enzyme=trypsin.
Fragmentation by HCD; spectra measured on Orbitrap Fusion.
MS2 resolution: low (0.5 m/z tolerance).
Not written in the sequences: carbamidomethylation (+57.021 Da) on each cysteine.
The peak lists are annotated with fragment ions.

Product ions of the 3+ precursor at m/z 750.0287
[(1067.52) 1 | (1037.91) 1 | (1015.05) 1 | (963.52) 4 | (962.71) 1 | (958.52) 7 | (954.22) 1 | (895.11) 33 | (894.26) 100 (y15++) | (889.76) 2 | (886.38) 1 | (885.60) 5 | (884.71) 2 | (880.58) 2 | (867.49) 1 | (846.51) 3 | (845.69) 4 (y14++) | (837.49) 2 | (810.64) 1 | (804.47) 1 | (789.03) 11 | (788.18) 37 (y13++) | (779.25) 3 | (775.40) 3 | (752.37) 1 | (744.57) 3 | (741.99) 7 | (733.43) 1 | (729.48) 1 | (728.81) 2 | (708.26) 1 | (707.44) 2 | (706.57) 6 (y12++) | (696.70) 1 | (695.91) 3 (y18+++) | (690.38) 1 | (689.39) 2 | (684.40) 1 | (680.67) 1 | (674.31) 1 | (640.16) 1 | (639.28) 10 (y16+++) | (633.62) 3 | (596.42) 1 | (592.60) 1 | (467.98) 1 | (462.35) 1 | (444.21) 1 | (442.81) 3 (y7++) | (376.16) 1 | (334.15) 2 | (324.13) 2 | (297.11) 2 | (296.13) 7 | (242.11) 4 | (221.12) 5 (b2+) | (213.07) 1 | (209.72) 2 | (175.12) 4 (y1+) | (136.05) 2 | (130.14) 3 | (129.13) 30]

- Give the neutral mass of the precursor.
  Subtract 1.00728 from the m/z and multiply the result by 3: 2247.064 Da.

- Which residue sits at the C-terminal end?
  Residue: arginine (R).

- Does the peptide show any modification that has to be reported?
  No, none to report.

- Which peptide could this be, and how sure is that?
  YGLKPDYPMVAESYSESRR 0.99

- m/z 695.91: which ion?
  The peak at m/z 695.91 comes from y18+++, that is, the last 18 residues (GLKPDYPMVAESYSESRR), charge 3+.